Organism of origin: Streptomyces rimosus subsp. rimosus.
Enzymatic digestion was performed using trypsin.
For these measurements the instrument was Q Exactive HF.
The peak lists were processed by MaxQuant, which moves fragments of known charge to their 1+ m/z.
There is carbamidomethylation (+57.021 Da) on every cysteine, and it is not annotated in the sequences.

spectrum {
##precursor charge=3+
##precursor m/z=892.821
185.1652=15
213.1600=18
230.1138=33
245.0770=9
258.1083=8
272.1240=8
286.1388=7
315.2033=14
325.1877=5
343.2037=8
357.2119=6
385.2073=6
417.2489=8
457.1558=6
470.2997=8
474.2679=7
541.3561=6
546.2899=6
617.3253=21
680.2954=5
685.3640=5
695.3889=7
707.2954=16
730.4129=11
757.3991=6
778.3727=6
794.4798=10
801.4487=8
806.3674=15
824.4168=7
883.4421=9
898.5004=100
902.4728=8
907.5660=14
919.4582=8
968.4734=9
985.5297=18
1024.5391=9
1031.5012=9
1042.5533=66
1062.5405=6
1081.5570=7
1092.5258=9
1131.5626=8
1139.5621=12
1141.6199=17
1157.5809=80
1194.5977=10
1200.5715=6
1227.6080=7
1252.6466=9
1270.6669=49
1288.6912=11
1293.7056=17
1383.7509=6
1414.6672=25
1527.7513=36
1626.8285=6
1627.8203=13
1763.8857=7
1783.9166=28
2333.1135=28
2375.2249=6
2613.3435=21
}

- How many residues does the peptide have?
  Length: 27 residues.

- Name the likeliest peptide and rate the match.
  VIIGSPVAGIAADEIIDGSPAIAEIER (confident, 99%)

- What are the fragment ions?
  {"a2": 185.17, "b2": 213.16, "int(DE)": 245.08, "int(AAD)": 258.11, "int(IDG)": 286.14, "int(PVAG)": 325.19, "int(AIAE)": 385.21, "y3": 417.25, "b5": 470.30, "y4": 546.29, "y5": 617.33, "y6": 730.41, "b9": 794.48, "y7": 801.45, "y8": 898.50, "b10": 907.57, "y9": 985.53, "y10-H2O": 1024.54, "y10": 1042.55, "y11-H2O": 1139.56, "y11": 1157.58, "y12-H2O": 1252.65, "y12": 1270.67, "b14": 1293.71, "y13": 1383.75, "y15": 1627.82}

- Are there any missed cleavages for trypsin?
  None.

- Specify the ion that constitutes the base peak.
  The peak at m/z 898.5004 belongs to y8, i.e. the last 8 residues (PAIAEIER), charge 1+.

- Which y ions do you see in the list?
  y3, y4, y5, y6, y7, y8, y9, y10, y11, y12, y13 and y15.